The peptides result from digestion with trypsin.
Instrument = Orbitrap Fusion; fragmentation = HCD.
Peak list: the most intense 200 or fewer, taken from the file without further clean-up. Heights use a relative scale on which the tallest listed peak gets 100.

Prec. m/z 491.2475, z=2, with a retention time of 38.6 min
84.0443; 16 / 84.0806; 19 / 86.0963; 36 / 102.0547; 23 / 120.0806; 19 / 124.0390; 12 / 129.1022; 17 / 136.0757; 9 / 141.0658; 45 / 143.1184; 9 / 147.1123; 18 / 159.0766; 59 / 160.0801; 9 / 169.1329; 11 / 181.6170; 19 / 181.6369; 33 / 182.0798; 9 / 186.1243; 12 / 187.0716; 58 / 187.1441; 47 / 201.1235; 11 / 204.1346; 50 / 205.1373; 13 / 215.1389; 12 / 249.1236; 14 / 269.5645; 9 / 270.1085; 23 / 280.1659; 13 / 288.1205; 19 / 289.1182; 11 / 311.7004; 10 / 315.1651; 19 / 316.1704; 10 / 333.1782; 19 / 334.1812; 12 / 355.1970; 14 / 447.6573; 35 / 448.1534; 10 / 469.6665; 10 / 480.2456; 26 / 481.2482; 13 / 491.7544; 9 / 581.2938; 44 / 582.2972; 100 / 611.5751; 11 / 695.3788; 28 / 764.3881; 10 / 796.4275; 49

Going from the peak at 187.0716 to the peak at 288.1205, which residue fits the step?
Measured gap 101.0489 versus residue mass 101.0477: a match to threonine (T).

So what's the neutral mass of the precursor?
Neutral mass: 980.480 Da; formula: (m/z − 1.00728) × 2.

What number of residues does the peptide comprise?
The peptide is 9 residues long.

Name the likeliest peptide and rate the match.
{"GETITFEGK": 0.99}

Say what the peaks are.
84.0443	immonium E-H2O
84.0806	immonium K-NH3
86.0963	immonium L/I
102.0547	immonium E
120.0806	immonium F
129.1022	y1-H2O
147.1123	y1
159.0766	a2
160.0801	a2 M+1
186.1243	y2-H2O
187.0716	b2
204.1346	y2
205.1373	y2 M+1
270.1085	b3-H2O
288.1205	b3
315.1651	y3-H2O
333.1782	y3
480.2456	y4
481.2482	y4 M+1
581.2938	y5

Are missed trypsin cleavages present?
Missed sites: 0.

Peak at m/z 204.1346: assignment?
It is y2 at m/z 204.1346: the last 2 residues (GK), charge 1+.

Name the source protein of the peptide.
Protein COFACTOR ASSEMBLY OF COMPLEX C SUBUNIT B CCB1, chloroplastic (CCB1, Q9LSE4), residues 149 to 157 (other genes whose proteins hold it: 2).